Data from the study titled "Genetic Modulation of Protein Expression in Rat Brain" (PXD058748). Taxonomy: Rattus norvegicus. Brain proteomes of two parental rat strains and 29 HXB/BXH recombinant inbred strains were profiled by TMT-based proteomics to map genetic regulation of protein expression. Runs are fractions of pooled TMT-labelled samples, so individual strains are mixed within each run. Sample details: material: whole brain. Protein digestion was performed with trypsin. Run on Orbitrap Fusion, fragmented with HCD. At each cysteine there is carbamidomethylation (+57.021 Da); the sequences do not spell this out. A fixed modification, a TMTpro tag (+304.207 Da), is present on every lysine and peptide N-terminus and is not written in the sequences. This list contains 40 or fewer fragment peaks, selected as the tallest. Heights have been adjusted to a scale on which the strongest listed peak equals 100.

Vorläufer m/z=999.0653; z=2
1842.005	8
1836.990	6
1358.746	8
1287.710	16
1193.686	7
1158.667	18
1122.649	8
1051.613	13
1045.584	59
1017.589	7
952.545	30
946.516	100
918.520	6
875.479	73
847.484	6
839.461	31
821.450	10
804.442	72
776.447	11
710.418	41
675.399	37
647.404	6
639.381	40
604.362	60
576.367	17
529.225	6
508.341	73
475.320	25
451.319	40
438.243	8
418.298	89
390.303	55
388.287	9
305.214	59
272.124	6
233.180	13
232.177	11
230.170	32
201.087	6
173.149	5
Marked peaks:
  201.087 internal-EA
  272.124 internal-AEA
  305.214 tag ion
  390.303 a_1
  418.298 b_1
  451.319 y_1
  475.320 b_2
  508.341 y_2
  576.367 a_3
  604.362 b_3
  639.381 y_3
  647.404 a_4
  675.399 b_4
  710.418 y_4
  776.447 a_5
  804.442 b_5
  821.450 y_5-H2O
  839.461 y_5
  847.484 a_6
  875.479 b_6
  918.520 a_7
  946.516 b_7
  952.545 y_6
  1017.589 a_8
  1045.584 b_8
  1051.613 y_7
  1122.649 y_8
  1158.667 b_9
  1193.686 y_9
  1287.710 b_10
  1358.746 b_11
ID: IGEAEAAVIEAMGK (confidence 0.99)
Chemical formula: C75[13C]14H151N17[15N]4O27S; Theoretical neutral mass: 1996.1160 Da; Share of listed intensity explained: 91%; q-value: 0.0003; Order taken from the database: none